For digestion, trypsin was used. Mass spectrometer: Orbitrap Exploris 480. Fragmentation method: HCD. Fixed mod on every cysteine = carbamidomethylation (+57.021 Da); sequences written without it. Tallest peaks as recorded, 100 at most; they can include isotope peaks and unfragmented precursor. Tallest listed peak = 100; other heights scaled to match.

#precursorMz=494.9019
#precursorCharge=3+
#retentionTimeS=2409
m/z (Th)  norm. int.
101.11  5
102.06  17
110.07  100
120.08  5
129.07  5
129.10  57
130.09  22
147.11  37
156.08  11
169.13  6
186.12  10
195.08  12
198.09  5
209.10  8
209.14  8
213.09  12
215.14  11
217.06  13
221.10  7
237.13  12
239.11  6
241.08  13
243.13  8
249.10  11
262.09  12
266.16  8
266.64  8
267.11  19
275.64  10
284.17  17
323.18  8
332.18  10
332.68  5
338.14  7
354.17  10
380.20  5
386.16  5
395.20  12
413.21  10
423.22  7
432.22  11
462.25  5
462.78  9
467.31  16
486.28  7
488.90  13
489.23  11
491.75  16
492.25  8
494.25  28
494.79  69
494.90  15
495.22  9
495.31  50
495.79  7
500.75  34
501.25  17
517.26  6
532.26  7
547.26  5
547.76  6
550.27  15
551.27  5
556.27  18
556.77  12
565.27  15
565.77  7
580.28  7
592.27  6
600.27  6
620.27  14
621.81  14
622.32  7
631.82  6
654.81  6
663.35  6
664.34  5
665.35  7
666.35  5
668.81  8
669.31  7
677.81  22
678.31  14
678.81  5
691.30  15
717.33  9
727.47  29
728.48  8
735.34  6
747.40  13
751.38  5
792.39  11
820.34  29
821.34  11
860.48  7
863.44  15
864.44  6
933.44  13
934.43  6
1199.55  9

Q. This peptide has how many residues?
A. Residues: 12.

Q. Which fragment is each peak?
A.
147.11 y1 +K
284.17 y2 +H
413.21 y3 +E
550.27 y4 +H
275.64 y4++
663.35 y5 +L
332.18 y5++
863.44 y7 +AE
432.22 y7++
500.75 y8++ +H
565.27 y9++ +E
621.81 y10++ +L
241.08 b2 +(pyro)-QE
354.17 b3 +L
620.27 b5 +EH
691.30 b6 +A
820.34 b7 +E
933.44 b8 +L
600.27 b10++ +HE
668.81 b11++ +H
129.10 y1-H2O
130.09 y1-NH3
266.16 y2-H2O
395.20 y3-H2O
532.26 y4-H2O
266.64 y4-H2O++
323.18 y5-H2O++
423.22 y7-H2O++
491.75 y8-H2O++
556.27 y9-H2O++
213.09 a2
592.27 a5
488.90 precursor-H2O+++
494.90 precursor+++
209.10 internal HA
215.14 internal EL-CO
239.11 internal EH-CO
243.13 internal EL
249.10 internal EH-H2O
267.11 internal EH
338.14 internal EHA
380.20 internal LEH
101.11 imm K
102.06 imm E
110.07 imm H
332.68 y5++ iso1
489.23 precursor-H2O+++ iso1
492.25 y8-H2O++ iso1
501.25 y8++ iso1
551.27 y4 iso1
556.77 y9-H2O++ iso1
565.77 y9++ iso1
622.32 y10++ iso1
669.31 b11++ iso1
821.34 b7 iso1
864.44 y7 iso1
934.43 b8 iso1

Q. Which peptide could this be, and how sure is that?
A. (pyro)-QELEHAELHEHK, 99%

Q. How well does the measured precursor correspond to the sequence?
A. Calculated m/z: 494.9039; error: -4.1 ppm.

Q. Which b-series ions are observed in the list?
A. b2, b3, b5, b6, b7, b8, b10 and b11.